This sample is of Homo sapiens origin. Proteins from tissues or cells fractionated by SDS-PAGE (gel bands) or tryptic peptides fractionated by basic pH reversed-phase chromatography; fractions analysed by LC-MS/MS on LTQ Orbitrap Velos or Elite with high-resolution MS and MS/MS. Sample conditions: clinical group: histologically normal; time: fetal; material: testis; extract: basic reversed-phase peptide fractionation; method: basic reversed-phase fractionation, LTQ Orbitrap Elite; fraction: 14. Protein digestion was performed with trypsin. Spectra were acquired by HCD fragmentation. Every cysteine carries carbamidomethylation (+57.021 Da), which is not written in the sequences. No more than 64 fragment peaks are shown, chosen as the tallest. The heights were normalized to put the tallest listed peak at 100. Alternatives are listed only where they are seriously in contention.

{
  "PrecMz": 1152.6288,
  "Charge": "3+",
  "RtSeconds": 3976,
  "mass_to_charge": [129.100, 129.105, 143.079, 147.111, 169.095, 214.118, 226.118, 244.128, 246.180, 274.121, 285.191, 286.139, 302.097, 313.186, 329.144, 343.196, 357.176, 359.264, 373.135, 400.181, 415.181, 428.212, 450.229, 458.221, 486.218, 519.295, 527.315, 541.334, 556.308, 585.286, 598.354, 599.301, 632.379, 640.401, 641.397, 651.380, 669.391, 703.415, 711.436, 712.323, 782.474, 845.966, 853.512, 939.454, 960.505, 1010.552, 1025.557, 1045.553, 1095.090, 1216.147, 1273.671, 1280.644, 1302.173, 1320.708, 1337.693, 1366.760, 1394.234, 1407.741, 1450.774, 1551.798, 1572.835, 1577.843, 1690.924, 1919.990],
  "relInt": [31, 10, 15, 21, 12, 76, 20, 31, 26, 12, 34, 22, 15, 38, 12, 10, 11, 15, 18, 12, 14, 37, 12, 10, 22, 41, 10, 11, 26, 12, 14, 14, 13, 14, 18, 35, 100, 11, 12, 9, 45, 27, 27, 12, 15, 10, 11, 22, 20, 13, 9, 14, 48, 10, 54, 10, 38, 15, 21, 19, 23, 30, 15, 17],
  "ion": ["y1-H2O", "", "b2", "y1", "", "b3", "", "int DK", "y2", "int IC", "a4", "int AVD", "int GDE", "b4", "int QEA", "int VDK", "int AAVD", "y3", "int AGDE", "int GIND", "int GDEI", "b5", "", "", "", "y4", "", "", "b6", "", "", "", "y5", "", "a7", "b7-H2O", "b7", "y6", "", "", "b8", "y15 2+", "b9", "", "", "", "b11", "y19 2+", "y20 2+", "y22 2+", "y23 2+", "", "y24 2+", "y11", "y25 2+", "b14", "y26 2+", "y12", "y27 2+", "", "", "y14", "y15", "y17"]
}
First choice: AAAVDKLLAGDEIVGINDIGLSGFRQEAICLVK [0.99]
Modified residues: only the fixed ones
Molecular formula: C152H255N41O48S
Monoisotopic mass: 3454.8494 Da
Share of listed intensity explained: 80%
Backbone bonds with an ion: 23 of 32
Source protein: Protein Shroom2 (SHROOM2, Q13796)
Order not fixed by the main ion series: E12-I13, G15-I16, N17-D18, G20-L21, G23-E27